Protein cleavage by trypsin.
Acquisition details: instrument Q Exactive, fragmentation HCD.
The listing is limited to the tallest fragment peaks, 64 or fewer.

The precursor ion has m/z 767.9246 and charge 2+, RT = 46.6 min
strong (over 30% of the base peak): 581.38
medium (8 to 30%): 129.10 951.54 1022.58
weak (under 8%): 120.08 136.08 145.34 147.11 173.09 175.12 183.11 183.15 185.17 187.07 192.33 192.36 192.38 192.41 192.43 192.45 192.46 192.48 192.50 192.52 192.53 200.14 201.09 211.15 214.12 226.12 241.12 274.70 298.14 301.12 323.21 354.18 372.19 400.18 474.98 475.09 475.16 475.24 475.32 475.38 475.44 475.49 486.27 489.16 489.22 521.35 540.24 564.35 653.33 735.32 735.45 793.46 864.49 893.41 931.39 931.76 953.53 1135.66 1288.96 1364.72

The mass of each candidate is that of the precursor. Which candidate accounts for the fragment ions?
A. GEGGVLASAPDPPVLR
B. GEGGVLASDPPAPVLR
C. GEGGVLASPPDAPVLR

(A)
The b and y ion matches total 10 for A, 8 for B and 8 for C.

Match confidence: 0.99
Marked peaks:
* 581.38 = y5
* 1022.58 = y10
* 951.54 = y9
* 1135.66 = y11
* 372.19 = a5
* 793.46 = y7
* 175.12 = y1
* 187.07 = b2
* 864.49 = y8
* 564.35 = y5-NH3
* 400.18 = b5
* 214.12 = GGV internal
* 301.12 = b4
* 653.33 = b8-H2O